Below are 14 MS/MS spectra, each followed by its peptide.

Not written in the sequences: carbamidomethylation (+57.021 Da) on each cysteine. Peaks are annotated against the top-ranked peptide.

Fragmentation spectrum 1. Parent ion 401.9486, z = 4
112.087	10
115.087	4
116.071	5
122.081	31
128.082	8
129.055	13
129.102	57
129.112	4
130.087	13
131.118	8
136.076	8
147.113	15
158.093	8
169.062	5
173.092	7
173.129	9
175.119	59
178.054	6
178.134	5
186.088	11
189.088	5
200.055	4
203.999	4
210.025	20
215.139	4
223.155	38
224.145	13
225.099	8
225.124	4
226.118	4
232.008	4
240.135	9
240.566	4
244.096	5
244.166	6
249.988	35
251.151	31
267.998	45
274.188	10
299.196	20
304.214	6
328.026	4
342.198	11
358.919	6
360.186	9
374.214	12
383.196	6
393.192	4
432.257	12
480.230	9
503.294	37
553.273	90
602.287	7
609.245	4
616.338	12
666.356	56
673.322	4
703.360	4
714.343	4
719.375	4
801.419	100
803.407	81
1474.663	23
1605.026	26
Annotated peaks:
112.087 → Imm-R-NH3
129.112 → Imm-R
158.093 → y1-NH3
175.119 → y1
225.124 → b2-NH3
360.186 → y6++
432.257 → y3
480.230 → y8-H2O++
503.294 → y4
553.273 → y9++
673.322 → y11-H2O++
719.375 → y6
1474.663 → y12-NH3
Candidate sequences:
1. LQEEKEESEAKER, probability 90%
Modifications: none
Intensity explained: 25%
Measured neutral mass: 1603.765 Da

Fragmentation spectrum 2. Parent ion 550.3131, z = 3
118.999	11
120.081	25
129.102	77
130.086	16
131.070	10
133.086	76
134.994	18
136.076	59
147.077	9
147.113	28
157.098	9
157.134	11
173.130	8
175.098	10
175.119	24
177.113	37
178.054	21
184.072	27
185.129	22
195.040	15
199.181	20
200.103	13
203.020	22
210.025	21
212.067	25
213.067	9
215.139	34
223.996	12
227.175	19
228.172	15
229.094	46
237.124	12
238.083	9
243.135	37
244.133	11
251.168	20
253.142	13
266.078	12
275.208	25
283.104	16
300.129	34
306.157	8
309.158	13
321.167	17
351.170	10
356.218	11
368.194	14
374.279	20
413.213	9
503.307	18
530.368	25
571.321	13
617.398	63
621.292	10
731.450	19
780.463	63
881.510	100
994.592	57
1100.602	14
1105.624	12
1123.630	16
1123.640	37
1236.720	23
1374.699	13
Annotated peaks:
129.102 → y1-H2O
130.086 → y1-NH3
136.076 → Imm-Y
147.113 → y1
157.098 → internal-GV
157.134 → internal-AL-CO
185.129 → internal-AL
199.181 → internal-LL-CO
212.067 → b2-NH3
213.067 → b2-NH3 iso1
215.139 → internal-IT
227.175 → internal-LL
228.172 → internal-VK
229.094 → b2
243.135 → internal-LE
275.208 → y2
283.104 → b3-NH3
300.129 → b3
356.218 → internal-LLE
374.279 → y3
413.213 → b4
530.368 → y5
617.398 → y6
780.463 → y7
881.510 → y8
994.592 → y9
1105.624 → y10-H2O
1123.640 → y10
1236.720 → y11
Candidate sequences:
1. NNALLEITYSGVVKK, probability 99%
Modifications: none
Intensity explained: 60%
Measured neutral mass: 1647.917 Da

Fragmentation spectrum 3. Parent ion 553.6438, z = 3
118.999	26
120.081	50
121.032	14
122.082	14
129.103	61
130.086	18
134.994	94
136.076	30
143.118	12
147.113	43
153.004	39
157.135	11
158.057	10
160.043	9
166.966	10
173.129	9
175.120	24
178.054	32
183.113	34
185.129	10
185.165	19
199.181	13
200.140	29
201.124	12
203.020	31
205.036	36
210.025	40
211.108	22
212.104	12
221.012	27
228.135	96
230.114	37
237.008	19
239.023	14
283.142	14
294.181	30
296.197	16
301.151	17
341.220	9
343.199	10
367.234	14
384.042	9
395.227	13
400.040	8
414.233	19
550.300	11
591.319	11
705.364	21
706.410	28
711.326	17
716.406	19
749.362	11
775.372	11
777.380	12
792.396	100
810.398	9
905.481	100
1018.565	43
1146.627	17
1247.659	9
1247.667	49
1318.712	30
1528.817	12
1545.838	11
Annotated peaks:
129.103 → y1-H2O
130.086 → y1-NH3
147.113 → y1
200.140 → a2
211.108 → b2-NH3
228.135 → b2
283.142 → internal-ATQ-H2O
301.151 → internal-ATQ
341.220 → b3
343.199 → internal-TQI
395.227 → b4-NH3
414.233 → internal-LATQ
591.319 → y5
705.364 → y6
716.406 → y13++
775.372 → y7-NH3
792.396 → y7
905.481 → y8
1018.565 → y9
1146.627 → y10
1247.667 → y11
1318.712 → y12
1528.817 → y14-NH3
1545.838 → y14
Candidate sequences:
1. LNLATQILSNSSNRK, probability 99%
Modifications: none
Intensity explained: 47%
Measured neutral mass: 1657.910 Da

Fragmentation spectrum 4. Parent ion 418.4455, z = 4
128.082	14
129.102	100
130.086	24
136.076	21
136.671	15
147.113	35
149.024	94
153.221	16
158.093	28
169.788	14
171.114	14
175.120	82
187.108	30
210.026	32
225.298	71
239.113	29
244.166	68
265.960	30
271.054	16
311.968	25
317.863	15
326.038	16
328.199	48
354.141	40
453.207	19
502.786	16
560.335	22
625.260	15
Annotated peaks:
129.102 → y1-H2O
130.086 → y1-NH3
147.113 → y1
239.113 → b2
244.166 → y2
354.141 → b3
453.207 → b4
560.335 → y5
625.260 → b6
Candidate sequences:
1. THDVGDEGGNESTKPK, probability 90%
Modifications: none
Intensity explained: 37%
Measured neutral mass: 1669.753 Da

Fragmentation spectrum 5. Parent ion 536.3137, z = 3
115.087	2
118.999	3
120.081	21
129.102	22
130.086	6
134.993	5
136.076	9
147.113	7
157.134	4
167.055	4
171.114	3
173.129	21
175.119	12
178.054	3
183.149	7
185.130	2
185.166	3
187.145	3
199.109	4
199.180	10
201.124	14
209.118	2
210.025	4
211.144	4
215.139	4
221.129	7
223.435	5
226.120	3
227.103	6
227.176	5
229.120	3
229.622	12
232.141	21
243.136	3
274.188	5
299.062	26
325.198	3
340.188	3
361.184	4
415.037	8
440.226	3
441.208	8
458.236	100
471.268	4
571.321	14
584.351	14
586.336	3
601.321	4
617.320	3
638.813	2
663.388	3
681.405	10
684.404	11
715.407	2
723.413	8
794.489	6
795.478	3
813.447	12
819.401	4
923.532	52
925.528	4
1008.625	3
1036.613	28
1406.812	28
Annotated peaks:
173.129 → a2
175.119 → y1
183.149 → internal-LP-CO
199.109 → internal-PE-CO
199.180 → internal-LI-CO
201.124 → b2
211.144 → internal-LP
215.139 → internal-IE-CO
227.103 → internal-PE
227.176 → internal-LI
229.622 → y4++
232.141 → y2
243.136 → internal-IE
340.188 → internal-PIE
361.184 → y3
440.226 → y4-H2O
441.208 → y4-NH3
458.236 → y4
471.268 → b4
571.321 → y5
584.351 → b5
663.388 → b6-H2O
681.405 → b6
684.404 → y6
794.489 → b7
813.447 → y7
923.532 → b8
1008.625 → a9
1036.613 → b9
1406.812 → y12
Candidate sequences:
1. TVNRLPIELIPEGR, probability 99%
Modifications: none
Intensity explained: 68%
Measured neutral mass: 1605.919 Da

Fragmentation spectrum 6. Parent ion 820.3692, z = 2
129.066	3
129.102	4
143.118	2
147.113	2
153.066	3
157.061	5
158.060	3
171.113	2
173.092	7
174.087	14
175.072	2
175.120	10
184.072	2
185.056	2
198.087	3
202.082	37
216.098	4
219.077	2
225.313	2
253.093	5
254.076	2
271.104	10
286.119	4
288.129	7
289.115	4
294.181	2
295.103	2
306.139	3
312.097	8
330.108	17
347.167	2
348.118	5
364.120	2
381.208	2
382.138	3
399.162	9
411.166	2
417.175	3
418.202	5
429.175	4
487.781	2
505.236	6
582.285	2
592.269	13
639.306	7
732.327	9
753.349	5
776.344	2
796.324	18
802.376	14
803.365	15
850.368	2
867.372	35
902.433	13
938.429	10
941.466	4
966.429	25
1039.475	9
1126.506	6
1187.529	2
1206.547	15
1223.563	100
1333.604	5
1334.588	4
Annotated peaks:
129.102 → y1-H2O
147.113 → y1
157.061 → internal-SS-H2O
173.092 → internal-TA
174.087 → a2
175.072 → internal-SS
184.072 → b2-H2O
185.056 → b2-NH3
198.087 → internal-SQ-H2O
202.082 → b2
216.098 → internal-SQ
271.104 → b3-H2O
289.115 → b3
294.181 → y2
381.208 → y3
399.162 → b4-H2O
417.175 → b4
582.285 → y5
639.306 → y6
753.349 → y7
850.368 → y8-NH3
938.429 → y9
1039.475 → y10
1126.506 → y11
1206.547 → y12-NH3
1223.563 → y12
1333.604 → y13-H2O
1334.588 → y13-NH3
Candidate sequences:
1. NSSQPSTANNGSNSFK, probability 99%
Modifications: none
Intensity explained: 52%
Measured neutral mass: 1638.724 Da

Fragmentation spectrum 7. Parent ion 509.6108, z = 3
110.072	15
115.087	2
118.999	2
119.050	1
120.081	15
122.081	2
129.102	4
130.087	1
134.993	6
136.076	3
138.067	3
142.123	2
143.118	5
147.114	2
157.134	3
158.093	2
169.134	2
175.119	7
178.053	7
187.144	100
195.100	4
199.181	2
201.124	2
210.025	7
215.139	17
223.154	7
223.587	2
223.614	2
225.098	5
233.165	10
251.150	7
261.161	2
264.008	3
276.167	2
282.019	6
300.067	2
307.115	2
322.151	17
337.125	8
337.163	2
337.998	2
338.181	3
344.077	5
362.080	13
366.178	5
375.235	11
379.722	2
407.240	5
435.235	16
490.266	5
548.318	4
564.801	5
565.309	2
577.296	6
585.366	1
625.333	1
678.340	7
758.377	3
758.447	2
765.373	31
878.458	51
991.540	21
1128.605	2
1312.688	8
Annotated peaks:
110.072 → Imm-H
120.081 → Imm-F
158.093 → y1-NH3
175.119 → y1
187.144 → a2
215.139 → b2
223.154 → internal-HI-CO
251.150 → internal-HI
322.151 → internal-SPH
435.235 → internal-SPHI
564.801 → y9++
878.458 → y7
991.540 → y8
1128.605 → y9
1312.688 → y11
Candidate sequences:
1. ITSPHIQFSRGQR, probability 90%
Modifications: none
Intensity explained: 58%
Measured neutral mass: 1525.811 Da

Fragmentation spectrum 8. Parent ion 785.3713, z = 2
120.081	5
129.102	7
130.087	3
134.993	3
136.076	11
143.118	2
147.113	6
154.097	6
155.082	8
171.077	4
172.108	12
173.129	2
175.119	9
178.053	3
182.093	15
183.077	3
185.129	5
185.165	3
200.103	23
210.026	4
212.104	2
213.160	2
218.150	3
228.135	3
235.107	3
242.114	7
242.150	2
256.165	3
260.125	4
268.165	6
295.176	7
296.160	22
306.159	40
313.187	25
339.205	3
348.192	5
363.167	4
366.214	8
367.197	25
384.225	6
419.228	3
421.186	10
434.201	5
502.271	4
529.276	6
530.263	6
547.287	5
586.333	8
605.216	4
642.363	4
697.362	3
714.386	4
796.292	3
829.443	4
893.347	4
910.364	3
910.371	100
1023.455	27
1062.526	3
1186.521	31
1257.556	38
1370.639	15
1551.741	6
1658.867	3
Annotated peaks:
120.081 → Imm-F
129.102 → y1-H2O
130.087 → y1-NH3
136.076 → Imm-Y
147.113 → y1
172.108 → a2
182.093 → b2-H2O
183.077 → b2-NH3
200.103 → b2
295.176 → b3-H2O
296.160 → b3-NH3
313.187 → b3
348.192 → internal-ALY
1257.556 → y10
1370.639 → y11
Candidate sequences:
1. QALYNFEDCGKPK, probability 90%
Modifications: only the fixed ones
Intensity explained: 32%
Measured neutral mass: 1568.728 Da

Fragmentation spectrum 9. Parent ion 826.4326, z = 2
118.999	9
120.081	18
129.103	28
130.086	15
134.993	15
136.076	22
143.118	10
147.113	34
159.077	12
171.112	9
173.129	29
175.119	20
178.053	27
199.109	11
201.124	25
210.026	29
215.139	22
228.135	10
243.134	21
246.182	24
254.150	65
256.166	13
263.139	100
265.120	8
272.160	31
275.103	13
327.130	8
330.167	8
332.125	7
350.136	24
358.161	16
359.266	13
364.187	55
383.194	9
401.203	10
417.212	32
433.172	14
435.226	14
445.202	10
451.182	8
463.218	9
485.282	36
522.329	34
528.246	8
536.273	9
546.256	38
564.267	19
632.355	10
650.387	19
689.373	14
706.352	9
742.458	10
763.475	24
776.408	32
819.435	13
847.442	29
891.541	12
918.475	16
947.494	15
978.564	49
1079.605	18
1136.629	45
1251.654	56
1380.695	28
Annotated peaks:
129.103 → y1-H2O
130.086 → y1-NH3
136.076 → Imm-Y
147.113 → y1
159.077 → b2
246.182 → y2
254.150 → b3-H2O
272.160 → b3
330.167 → internal-SLE
358.161 → internal-LED
359.266 → y3
383.194 → b4-H2O
401.203 → b4
522.329 → y4
650.387 → y5
763.475 → y6
978.564 → y8
1079.605 → y9
1136.629 → y10
1251.654 → y11
1380.695 → y12
Candidate sequences:
1. ASLEDGTSQLQYLVK, probability 99%
Modifications: none
Intensity explained: 40%
Measured neutral mass: 1650.851 Da

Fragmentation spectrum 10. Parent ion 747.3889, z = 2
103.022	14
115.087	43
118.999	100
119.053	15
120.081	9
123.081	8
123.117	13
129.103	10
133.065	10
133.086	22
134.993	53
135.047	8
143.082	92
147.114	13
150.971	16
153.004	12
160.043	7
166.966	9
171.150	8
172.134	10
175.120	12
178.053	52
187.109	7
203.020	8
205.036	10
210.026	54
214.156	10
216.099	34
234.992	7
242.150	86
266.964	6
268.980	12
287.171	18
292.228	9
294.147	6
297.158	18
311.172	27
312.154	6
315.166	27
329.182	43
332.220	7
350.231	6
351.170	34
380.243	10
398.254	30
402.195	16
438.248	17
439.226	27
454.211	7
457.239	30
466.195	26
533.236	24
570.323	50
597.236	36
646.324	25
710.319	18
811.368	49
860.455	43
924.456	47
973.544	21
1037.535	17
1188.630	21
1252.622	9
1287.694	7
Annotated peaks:
129.103 → y1-H2O
147.114 → y1
454.211 → y8-NH3++
710.319 → y6
811.368 → y7
924.456 → y8
1037.535 → y9
Candidate sequences:
1. (ac)-MLLGILTSNTCTK, probability 90%
Modifications: acetylation on the N-terminus
Intensity explained: 11%
Measured neutral mass: 1492.763 Da

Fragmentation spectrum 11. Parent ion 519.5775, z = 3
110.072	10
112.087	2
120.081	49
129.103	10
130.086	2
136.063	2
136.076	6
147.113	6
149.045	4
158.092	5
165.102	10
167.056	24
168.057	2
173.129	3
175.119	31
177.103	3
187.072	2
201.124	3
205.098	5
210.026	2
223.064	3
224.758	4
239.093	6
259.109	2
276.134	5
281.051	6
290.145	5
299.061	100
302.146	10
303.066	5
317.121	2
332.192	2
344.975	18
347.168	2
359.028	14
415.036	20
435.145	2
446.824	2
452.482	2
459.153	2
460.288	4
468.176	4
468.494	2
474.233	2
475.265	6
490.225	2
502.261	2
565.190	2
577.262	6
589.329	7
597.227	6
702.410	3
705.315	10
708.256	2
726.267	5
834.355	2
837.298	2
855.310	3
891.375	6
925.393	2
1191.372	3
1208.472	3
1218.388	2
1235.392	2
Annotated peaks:
110.072 → Imm-H
129.103 → y1-H2O
130.086 → y1-NH3
147.113 → y1
201.124 → y2-NH3
332.192 → y3
460.288 → y4
589.329 → y5
597.227 → b5
702.410 → y6
708.256 → b6-H2O
726.267 → b6
837.298 → b7-H2O
855.310 → b7
Candidate sequences:
1. HTNDEEEIEKNAK, probability 90%
Modifications: none
Intensity explained: 14%
Measured neutral mass: 1555.711 Da

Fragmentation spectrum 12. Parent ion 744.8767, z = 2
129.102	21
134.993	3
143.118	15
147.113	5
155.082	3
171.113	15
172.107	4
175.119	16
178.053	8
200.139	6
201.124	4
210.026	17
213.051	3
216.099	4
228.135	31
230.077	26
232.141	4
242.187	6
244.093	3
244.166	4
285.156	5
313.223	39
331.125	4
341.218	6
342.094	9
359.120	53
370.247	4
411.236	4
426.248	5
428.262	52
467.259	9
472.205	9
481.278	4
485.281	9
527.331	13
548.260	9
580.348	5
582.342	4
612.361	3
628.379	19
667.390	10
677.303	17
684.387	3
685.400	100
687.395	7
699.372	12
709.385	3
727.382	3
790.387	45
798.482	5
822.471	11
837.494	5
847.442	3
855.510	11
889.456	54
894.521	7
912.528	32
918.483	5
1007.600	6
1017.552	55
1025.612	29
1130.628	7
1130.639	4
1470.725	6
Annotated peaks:
175.119 → y1
213.051 → b2-NH3
230.077 → b2
331.125 → a3
342.094 → b3-NH3
359.120 → b3
472.205 → b4
548.260 → y4
677.303 → y5
699.372 → b6
790.387 → y6
889.456 → y7
1017.552 → y8
1130.639 → y9
Candidate sequences:
1. DNEIKVIECNVR, probability 99%
Modifications: only the fixed ones
Intensity explained: 35%
Measured neutral mass: 1487.739 Da

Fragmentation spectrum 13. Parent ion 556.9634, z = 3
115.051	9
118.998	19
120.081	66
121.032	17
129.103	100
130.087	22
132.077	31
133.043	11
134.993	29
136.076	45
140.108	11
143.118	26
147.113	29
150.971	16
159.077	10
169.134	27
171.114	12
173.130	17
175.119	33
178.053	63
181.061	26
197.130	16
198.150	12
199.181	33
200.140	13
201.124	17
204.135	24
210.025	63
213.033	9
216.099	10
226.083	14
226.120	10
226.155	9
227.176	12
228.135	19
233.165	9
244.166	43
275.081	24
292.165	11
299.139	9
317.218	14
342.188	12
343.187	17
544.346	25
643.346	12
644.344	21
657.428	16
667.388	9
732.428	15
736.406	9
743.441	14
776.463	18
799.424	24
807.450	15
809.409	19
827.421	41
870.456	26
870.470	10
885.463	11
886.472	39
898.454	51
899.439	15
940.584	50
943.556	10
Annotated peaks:
129.103 → y1-H2O
130.087 → y1-NH3
133.043 → Imm-C(cam)
136.076 → Imm-Y
147.113 → y1
204.135 → y2
275.081 → b2
317.218 → y3
544.346 → y5
657.428 → y6
940.584 → y9
Candidate sequences:
1. NCYYKPSVLNLIGK, probability 99%
Modifications: only the fixed ones
Intensity explained: 25%
Measured neutral mass: 1667.868 Da

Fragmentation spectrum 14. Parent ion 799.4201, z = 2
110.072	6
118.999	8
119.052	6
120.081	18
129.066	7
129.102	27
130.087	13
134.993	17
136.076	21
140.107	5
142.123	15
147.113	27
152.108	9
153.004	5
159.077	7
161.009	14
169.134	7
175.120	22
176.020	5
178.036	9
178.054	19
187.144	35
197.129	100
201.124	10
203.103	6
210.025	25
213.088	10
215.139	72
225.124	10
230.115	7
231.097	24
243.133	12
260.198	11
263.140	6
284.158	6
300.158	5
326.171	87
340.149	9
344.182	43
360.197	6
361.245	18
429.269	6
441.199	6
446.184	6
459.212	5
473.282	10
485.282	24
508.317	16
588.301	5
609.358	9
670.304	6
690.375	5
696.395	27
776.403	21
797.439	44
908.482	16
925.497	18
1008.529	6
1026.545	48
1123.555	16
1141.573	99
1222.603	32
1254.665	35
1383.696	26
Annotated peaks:
120.081 → Imm-F
129.102 → y1-H2O
130.087 → y1-NH3
147.113 → y1
187.144 → a2
197.129 → b2-H2O
203.103 → internal-TE-CO
213.088 → internal-TE-H2O
215.139 → b2
225.124 → internal-EI-H2O
230.115 → internal-TQ
231.097 → internal-TE
243.133 → internal-EI
260.198 → y2
326.171 → b3-H2O
344.182 → b3
361.245 → y3
459.212 → internal-TEID
508.317 → y4
609.358 → y5
696.395 → y6
797.439 → y7
908.482 → y8-NH3
925.497 → y8
1008.529 → y9-H2O
1026.545 → y9
1123.555 → y10-H2O
1141.573 → y10
1254.665 → y11
1383.696 → y12
Candidate sequences:
1. LTEIDTQTSTFTLK, probability 99%
Modifications: none
Intensity explained: 71%
Measured neutral mass: 1596.826 Da

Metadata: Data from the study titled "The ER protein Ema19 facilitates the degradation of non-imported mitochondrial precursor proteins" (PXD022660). Species in the dataset: Chlamydomonas reinhardtii and Saccharomyces cerevisiae. For digestion, trypsin was used. Acquisition instrument: Q Exactive HF. Where isotope peaks gave a fragment's charge, it was converted to its singly charged m/z.